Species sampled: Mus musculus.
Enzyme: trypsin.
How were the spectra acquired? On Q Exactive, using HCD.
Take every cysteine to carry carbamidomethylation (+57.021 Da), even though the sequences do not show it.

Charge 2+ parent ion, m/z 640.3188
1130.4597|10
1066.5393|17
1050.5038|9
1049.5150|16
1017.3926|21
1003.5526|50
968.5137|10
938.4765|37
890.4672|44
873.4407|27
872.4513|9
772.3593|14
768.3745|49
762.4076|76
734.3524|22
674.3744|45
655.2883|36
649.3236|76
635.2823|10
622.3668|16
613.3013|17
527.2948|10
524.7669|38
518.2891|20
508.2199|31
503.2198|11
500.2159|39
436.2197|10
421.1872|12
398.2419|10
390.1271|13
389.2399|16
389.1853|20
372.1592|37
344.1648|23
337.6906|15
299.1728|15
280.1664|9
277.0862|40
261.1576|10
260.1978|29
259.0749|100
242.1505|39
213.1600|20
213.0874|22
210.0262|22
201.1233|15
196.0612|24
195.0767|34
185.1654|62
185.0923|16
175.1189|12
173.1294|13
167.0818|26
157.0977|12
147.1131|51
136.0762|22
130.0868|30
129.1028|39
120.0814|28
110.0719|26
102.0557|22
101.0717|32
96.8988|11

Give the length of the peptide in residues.
Residues: 10.

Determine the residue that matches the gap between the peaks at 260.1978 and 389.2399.
The residue matching the gap of 129.0421 is glutamate (E), residue mass 129.0426.

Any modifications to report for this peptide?
Yes, the peptide bears oxidation on M2.

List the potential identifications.
1. EM(ox)LQIMEEIK (secure, 99%)

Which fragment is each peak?
| m/z | ion |
|---|---|
| 147.1131 | y1 |
| 260.1978 | y2 |
| 389.2399 | y3 |
| 649.3236 | y5 |
| 762.4076 | y6 |
| 890.4672 | y7 |
| 1003.5526 | y8 |
| 277.0862 | b2 |
| 129.1028 | y1-H2O |
| 130.0868 | y1-NH3 |
| 872.4513 | y7-H2O |
| 873.4407 | y7-NH3 |
| 213.0874 | b2-CH4SO |
| 259.0749 | b2-H2O |
| 372.1592 | b3-H2O |
| 500.2159 | b4-H2O |
| 613.3013 | b5-H2O |
| 102.0557 | a1 |
| 242.1505 | internal-LQ |
| 389.1853 | internal-M(ox)LQ |
| 503.2198 | internal-IMEE |
| 101.0717 | immonium Q |
Looks chimeric with: LVQGILFSCGGK (2+, m/z 639.85): b2 213.1600, y3 261.1576, b4 398.2419, y4 421.1872, y5 508.2199, y6 655.2883, y7 768.3745, y9 938.4765, y10 1066.5393